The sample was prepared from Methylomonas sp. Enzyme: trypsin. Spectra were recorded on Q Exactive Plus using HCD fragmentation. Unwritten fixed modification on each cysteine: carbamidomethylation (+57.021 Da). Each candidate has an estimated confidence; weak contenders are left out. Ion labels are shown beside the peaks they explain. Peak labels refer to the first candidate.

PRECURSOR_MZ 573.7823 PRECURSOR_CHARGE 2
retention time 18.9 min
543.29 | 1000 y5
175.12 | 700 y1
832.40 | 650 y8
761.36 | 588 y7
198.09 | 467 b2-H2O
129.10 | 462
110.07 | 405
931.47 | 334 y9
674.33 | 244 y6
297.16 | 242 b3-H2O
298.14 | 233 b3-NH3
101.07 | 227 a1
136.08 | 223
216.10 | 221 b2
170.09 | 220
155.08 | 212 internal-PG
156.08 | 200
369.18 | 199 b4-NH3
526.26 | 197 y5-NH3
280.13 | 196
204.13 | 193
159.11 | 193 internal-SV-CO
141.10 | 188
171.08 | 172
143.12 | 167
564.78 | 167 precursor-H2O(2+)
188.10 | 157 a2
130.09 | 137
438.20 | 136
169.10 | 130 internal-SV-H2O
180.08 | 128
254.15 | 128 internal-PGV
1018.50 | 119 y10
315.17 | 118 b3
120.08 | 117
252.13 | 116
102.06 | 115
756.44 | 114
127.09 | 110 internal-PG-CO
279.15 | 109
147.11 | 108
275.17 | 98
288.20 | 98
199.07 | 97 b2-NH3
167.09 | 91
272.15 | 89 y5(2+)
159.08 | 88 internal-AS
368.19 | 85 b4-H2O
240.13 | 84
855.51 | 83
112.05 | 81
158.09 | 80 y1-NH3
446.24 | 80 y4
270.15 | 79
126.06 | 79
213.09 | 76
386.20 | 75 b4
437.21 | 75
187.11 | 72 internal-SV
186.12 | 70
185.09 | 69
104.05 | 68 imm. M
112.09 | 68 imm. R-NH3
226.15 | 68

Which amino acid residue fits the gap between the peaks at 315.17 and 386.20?
The gap is 71.03, which matches alanine (A), residue mass 71.04.

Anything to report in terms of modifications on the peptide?
No modification to report.

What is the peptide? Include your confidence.
- QSVASMPGVDR, 0.99

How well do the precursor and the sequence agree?
The error is +0.1 ppm relative to the theoretical m/z of 573.7822.

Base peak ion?
m/z 543.29 is assigned as y5, that is, the last 5 residues (PGVDR), charge 1+.

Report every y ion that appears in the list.
y1, y4, y5, y6, y7, y8, y9 and y10.